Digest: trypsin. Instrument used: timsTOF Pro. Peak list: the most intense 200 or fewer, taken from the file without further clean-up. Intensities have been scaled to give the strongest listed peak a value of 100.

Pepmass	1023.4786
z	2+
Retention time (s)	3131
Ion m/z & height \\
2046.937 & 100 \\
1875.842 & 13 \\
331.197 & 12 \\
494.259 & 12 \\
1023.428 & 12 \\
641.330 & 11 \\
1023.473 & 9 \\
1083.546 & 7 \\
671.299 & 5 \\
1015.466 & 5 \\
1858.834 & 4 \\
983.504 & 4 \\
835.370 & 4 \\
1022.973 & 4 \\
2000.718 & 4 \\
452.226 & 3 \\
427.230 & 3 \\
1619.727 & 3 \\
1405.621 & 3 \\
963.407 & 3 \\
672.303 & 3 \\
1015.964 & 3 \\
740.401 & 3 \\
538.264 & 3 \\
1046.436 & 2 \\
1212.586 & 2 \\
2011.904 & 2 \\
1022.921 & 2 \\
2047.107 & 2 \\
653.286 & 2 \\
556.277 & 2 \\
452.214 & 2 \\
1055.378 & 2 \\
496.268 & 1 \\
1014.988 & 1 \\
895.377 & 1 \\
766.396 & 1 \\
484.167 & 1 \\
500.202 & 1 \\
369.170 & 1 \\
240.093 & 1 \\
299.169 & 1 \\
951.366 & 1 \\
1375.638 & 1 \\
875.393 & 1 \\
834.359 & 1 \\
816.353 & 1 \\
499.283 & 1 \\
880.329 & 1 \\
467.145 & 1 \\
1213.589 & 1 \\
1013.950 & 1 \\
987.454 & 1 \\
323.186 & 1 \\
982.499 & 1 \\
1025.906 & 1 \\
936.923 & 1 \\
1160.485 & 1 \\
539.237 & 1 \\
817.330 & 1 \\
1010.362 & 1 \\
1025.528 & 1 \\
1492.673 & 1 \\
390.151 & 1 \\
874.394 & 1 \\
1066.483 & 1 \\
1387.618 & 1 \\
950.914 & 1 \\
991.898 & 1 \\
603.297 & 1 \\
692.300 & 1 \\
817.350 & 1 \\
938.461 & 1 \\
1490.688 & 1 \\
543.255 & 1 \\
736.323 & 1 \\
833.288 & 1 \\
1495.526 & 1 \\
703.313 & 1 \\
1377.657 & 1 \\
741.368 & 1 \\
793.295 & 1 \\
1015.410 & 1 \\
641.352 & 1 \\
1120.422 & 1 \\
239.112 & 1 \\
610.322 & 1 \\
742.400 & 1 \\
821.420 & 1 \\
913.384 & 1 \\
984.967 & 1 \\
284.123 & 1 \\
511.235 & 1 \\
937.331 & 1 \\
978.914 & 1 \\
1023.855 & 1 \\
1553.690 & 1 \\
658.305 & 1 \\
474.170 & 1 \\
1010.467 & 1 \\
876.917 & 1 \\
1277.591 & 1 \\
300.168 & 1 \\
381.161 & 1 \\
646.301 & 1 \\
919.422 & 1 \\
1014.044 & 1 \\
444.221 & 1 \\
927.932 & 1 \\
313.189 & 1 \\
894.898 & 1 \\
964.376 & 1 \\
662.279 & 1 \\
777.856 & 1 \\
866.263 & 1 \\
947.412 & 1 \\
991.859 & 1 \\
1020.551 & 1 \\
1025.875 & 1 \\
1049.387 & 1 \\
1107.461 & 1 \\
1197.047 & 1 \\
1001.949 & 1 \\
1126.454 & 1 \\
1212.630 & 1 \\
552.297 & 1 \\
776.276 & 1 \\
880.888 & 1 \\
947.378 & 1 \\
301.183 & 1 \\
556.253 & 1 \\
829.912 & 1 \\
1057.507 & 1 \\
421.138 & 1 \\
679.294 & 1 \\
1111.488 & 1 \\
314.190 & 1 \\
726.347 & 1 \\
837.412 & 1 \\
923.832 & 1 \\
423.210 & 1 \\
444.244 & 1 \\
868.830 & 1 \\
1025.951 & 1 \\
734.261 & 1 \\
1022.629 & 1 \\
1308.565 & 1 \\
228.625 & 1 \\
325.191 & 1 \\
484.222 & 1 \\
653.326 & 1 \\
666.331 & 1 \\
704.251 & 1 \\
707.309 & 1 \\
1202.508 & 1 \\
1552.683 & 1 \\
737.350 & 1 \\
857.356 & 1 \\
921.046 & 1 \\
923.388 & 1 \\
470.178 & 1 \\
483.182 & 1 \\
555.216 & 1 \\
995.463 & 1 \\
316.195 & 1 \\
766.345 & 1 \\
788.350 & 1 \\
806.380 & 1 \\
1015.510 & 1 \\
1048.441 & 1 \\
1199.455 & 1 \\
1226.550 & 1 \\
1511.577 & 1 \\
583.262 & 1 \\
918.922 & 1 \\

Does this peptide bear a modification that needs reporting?
No, nothing to report.

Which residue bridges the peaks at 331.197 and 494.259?
The gap is 163.062, which matches tyrosine (Y), residue mass 163.063.

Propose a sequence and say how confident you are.
* GIQQEDYETNQVFYPSK: firm, 99%

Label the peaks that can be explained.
{"1875.842": "y15", "331.197": "y3", "494.259": "y4", "641.330": "y5", "1023.473": "p 2+", "1083.546": "y9", "671.299": "b6", "1858.834": "y15-NH3", "427.230": "b4", "1619.727": "y13", "1405.621": "b12", "963.407": "b8", "672.303": "b6 isotope", "740.401": "y6", "538.264": "b5-H2O", "1046.436": "b9-H2O", "1212.586": "y10", "653.286": "b6-H2O", "556.277": "b5", "299.169": "b3", "1375.638": "y11", "834.359": "b7", "816.353": "b7-H2O", "1213.589": "y10 isotope", "982.499": "y8", "1160.485": "b10-H2O", "539.237": "b5-NH3", "817.330": "b7-NH3", "874.394": "y14 2+", "1387.618": "b12-H2O", "817.350": "b7-H2O isotope", "1490.688": "y12", "1553.690": "b13 isotope", "313.189": "y3-H2O", "1552.683": "b13"}

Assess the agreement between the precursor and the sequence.
Taking 1023.4762 as the calculated m/z, the error equals +2.4 ppm.

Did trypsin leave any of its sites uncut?
No site was missed.

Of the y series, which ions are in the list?
y3, y4, y5, y6, y8, y9, y10, y11, y12, y13, y14 and y15.